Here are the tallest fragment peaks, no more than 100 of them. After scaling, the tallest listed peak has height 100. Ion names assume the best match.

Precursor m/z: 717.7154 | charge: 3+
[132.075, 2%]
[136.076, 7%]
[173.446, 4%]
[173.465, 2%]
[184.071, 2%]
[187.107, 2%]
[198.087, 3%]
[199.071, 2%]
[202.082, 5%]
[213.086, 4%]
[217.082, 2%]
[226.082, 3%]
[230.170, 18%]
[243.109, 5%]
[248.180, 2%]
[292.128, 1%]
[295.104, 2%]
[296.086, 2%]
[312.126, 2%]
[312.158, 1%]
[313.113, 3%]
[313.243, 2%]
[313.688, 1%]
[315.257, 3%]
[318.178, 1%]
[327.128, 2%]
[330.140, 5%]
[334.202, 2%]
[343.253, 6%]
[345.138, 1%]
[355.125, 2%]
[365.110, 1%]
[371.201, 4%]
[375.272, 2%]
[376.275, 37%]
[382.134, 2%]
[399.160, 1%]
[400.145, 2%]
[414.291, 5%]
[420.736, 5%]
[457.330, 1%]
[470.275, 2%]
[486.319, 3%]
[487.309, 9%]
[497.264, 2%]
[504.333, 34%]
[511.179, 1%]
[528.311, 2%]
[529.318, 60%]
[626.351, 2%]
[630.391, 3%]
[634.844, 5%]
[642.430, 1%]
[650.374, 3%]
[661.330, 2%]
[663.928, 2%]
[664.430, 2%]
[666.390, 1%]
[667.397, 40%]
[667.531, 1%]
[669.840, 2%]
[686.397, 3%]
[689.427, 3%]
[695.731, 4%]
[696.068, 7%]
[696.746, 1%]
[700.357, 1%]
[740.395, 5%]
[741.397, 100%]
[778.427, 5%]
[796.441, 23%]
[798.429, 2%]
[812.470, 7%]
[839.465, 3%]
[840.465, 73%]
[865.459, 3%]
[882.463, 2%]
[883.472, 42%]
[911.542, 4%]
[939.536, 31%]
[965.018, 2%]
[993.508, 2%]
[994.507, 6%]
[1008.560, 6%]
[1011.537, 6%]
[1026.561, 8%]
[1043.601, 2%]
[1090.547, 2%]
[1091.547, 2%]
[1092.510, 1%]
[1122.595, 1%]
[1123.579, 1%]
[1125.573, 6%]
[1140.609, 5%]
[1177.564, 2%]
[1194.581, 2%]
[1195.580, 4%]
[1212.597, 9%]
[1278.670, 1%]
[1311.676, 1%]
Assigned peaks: 136.076 (immonium Y), 184.071 (internal SN-H2O), 187.107 (internal VS), 199.071 (internal SE-H2O), 202.082 (internal SN), 213.086 (internal DP), 217.082 (internal SE), 230.170 (cleaved tag), 243.109 (internal NQ), 292.128 (internal YQ), 312.158 (internal PDV), 315.257 (a1+), 327.128 (internal QSE-H2O), 330.140 (internal SNQ), 334.202 (y3++), 343.253 (b1+), 345.138 (internal QSE), 376.275 (y1+), 414.291 (b2+), 487.309 (y2-NH3+), 497.264 (y6-H2O++), 504.333 (y2+), 529.318 (b3+), 650.374 (y3-NH3+), 667.397 (y3+), 741.397 (b5+), 778.427 (y4-H2O+), 796.441 (y4+), 812.470 (a6+), 840.465 (b6+), 865.459 (y5-H2O+), 883.472 (y5+), 911.542 (a7+), 939.536 (b7+), 994.507 (y6-NH3+), 1008.560 (b8-H2O+), 1011.537 (y6+), 1026.561 (b8+), 1122.595 (b9-H2O+), 1123.579 (b9-NH3+), 1125.573 (y7+), 1140.609 (b9+), 1195.580 (y8-NH3+), 1212.597 (y8+), 1311.676 (y9+)
Peptide call: [TMT6plex]-LADPDVVSNQSEYQK[TMT6plex] - 0.99
Mods: a TMT 6/10/11-plex tag on the N-terminus and a TMT 6/10/11-plex tag on K15
Calculated mass: 2150.1261 Da
Mass error: -0.8 ppm
Intensity explained: 83%
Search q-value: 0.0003
Observed mass: 2150.124 Da
Order taken from the database: P4-D5

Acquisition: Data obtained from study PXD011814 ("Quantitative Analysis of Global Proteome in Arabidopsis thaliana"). The sample derives from Arabidopsis thaliana. Experimental condition: material: seedling. Digestion enzyme: trypsin. The peptide ions were fragmented by HCD; the mass spectrometer was Q Exactive.